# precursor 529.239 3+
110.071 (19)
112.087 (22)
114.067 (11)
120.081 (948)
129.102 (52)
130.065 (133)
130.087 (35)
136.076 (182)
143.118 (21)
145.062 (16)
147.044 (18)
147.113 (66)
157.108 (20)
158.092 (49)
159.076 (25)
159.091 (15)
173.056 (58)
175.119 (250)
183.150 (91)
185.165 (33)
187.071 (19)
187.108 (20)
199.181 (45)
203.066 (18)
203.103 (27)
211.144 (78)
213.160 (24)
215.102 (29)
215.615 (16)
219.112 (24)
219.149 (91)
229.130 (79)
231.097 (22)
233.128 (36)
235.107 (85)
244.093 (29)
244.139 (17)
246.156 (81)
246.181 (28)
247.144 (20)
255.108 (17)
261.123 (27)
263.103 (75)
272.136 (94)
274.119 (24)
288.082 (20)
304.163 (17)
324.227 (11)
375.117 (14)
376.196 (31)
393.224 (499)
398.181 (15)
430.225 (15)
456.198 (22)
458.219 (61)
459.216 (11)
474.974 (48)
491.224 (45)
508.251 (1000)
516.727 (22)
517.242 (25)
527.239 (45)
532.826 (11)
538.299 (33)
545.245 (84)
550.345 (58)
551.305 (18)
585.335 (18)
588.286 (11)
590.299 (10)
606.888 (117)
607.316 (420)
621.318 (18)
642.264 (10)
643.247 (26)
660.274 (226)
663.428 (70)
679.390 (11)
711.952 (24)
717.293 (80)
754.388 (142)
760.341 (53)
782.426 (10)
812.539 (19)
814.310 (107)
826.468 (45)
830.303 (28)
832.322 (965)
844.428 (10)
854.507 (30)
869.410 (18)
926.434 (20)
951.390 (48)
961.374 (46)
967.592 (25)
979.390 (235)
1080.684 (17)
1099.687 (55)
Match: RDWSDGDFVDFAR, almost certain
Mods: none
Molecular formula: C70H96N20O23
Backbone bonds with an ion: 11 of 12
Neutral mass: 1584.695 Da
Order not fixed by the main ion series: R1-D2
Peak annotations: {"y4+": 508.251, "b7+": 832.322, "imm(F)": 120.081, "y3+": 393.224, "y5+": 607.316, "y1+": 175.119, "b8+": 979.390, "b5+": 660.274, "y6+": 754.388, "b7-H2O+": 814.310, "b2+": 272.136, "int(FV-CO)": 219.149, "int(DF-CO)": 235.107, "b4+": 545.245, "y2+": 246.156, "b6+": 717.293, "y2-NH3+": 229.130, "int(DF)": 263.103, "b3+": 458.219, "int(DG)": 173.056, "y1-NH3+": 158.092, "a8+": 951.390, "b8-H2O+": 961.374, "b4-H2O+": 527.239, "y4-NH3+": 491.224, "y3-NH3+": 376.196, "int(VD)": 215.102, "b5-NH3+": 643.247, "int(WS)": 274.119, "int(FA)": 219.112, "imm(R-NH3)": 112.087, "int(DGD)": 288.082, "int(FV)": 247.144, "y1-H2O+": 157.108, "int(VD-CO)": 187.108, "y8+": 926.434, "y7+": 869.410, "int(SD)": 203.066, "y5++": 304.163, "a2+": 244.139, "b2-NH3+": 255.108, "int(DG-CO)": 145.062, "imm(W)": 159.091, "int(SDGD)": 375.117, "b5-H2O+": 642.264, "y5-NH3+": 590.299}

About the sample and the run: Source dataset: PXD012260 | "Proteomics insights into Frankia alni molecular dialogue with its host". In terms of species, the sample is from Frankia alni ACN14a. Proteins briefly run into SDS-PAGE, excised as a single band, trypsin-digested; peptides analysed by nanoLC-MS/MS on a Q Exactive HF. The sample: strain: ACN14a. The protease used was trypsin.